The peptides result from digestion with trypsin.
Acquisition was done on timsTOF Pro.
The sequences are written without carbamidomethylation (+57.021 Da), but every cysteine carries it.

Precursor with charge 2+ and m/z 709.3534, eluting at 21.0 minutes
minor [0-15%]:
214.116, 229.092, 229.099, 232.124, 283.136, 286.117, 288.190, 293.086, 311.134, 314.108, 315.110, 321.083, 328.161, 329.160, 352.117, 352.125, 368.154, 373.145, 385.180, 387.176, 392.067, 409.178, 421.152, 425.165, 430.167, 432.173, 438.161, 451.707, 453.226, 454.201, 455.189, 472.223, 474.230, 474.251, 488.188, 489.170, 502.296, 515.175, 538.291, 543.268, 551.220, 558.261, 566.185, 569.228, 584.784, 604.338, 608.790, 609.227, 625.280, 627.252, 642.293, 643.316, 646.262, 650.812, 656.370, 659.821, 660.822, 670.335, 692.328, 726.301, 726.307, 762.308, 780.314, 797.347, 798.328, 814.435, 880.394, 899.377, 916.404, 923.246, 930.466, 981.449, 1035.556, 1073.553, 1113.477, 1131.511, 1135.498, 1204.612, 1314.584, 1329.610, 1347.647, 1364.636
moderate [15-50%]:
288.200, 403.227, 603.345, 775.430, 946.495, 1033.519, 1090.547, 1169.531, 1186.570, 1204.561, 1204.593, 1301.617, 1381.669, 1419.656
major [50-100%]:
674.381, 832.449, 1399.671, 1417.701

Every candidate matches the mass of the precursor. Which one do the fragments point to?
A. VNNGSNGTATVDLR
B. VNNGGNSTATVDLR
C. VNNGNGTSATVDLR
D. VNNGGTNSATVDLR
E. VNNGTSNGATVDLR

The answer is A.

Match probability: 99%
Labelled peaks:
* 288.200 = y2
* 403.227 = y3
* 502.296 = y4
* 603.345 = y5
* 674.381 = y6
* 775.430 = y7
* 832.449 = y8
* 946.495 = y9
* 1033.519 = y10
* 1090.547 = y11
* 1204.593 = y12
* 659.821 = y13²⁺
* 214.116 = b2
* 328.161 = b3
* 385.180 = b4
* 472.223 = b5
* 916.404 = b10
* 656.370 = y6-H2O
* 814.435 = y8-H2O
* 1186.570 = y12-H2O
* 1301.617 = y13-NH3
* 650.812 = y13-H2O²⁺
* 311.134 = b3-NH3
* 368.154 = b4-NH3
* 454.201 = b5-H2O
* 455.189 = b5-NH3
* 569.228 = b6-NH3
* 625.280 = b7-H2O
* 726.307 = b8-H2O
* 797.347 = b9-H2O
* 798.328 = b9-NH3
* 899.377 = b10-NH3
* 1113.477 = b12-NH3
* 1417.701 = prec
* 229.092 = int(NN)
* 373.145 = int(NNGS)